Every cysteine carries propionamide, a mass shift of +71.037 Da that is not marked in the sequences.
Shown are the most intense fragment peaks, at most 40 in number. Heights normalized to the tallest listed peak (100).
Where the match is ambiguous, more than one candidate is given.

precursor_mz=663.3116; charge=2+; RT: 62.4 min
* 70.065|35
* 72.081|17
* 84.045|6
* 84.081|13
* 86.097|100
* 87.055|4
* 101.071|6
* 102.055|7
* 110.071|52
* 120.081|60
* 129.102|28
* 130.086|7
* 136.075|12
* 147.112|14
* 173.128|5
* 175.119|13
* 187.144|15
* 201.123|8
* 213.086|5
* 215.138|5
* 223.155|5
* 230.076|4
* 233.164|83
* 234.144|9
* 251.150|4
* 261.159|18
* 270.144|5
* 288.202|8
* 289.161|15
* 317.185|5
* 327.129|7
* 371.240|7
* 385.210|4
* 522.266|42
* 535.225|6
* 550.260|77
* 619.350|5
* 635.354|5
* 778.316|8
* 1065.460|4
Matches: {"FISSLNEMDNR": "99%"}
Monoisotopic mass: 1324.6082 Da
Mass error: +0.4 ppm
Intensity explained: 46%
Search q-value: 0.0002
Source protein: Putative nucleotidyltransferase MAB21L1 (MAB21L1, Q13394)
Position in protein: 52-62
Species: Homo sapiens
Residues the ladder does not order: F1-I2, S3-L5, N6-E7, M8-D9
Peak annotations:
ion	m/z
y1 +R	175.119
y2 +N	289.161
y4 +MD	535.225
y6 +NE	778.316
y9 +SSL	1065.460
b2 +FI	261.159
a2	233.164
internal IS-28	173.128
internal IS	201.123
internal DN	230.076
imm. E-18	84.045
imm. L/I	86.097
imm. N	87.055
imm. E	102.055
imm. F	120.081

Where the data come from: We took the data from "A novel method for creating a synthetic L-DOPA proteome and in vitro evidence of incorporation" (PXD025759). The sample was taken from Homo sapiens. Sample details: strain: SH-SY5Y; material: cell lysate tryptic digest (pooled, untreated cells); treatment: none (unconverted control digest); dose: none. The digesting enzyme was trypsin. Run on Q Exactive.